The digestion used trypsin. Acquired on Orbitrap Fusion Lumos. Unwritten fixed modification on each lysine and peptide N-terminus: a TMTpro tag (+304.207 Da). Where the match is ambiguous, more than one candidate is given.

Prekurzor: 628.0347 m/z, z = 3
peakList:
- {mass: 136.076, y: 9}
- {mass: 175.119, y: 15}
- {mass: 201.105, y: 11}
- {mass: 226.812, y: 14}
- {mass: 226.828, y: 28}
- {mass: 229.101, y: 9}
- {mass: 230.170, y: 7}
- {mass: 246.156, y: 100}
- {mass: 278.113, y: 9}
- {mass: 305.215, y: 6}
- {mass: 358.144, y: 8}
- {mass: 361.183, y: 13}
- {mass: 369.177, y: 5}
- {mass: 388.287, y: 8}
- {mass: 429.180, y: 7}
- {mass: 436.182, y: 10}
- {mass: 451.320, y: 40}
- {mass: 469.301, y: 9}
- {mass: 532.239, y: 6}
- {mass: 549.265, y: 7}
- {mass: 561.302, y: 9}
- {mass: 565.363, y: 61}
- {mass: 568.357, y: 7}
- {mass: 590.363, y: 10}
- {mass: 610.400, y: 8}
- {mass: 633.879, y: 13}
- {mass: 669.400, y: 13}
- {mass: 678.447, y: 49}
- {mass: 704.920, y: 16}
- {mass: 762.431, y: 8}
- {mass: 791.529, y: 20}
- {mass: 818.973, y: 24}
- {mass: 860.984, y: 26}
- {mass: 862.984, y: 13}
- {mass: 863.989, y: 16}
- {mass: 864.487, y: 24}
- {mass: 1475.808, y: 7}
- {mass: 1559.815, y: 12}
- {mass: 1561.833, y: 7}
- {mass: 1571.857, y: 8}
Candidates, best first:
* KAELESAALN[+0.9840]AR - secure
Molecular formula: C69[13C]14H142N18[15N]4O26
Mass error: +0.3 ppm
Bonds covered: 8 of 11
Residues whose order the peaks leave open: K1-E3, L4-E5
Interpreted peaks: 246.156 -> y2 | 818.973 -> b10²⁺ | 791.529 -> b2-NH3 | 704.920 -> b8²⁺ | 175.119 -> y1 | 633.879 -> b6²⁺ | 361.183 -> y3 | 669.400 -> b7²⁺ | 590.363 -> b5²⁺ | 469.301 -> b3²⁺ | 305.215 -> whole tag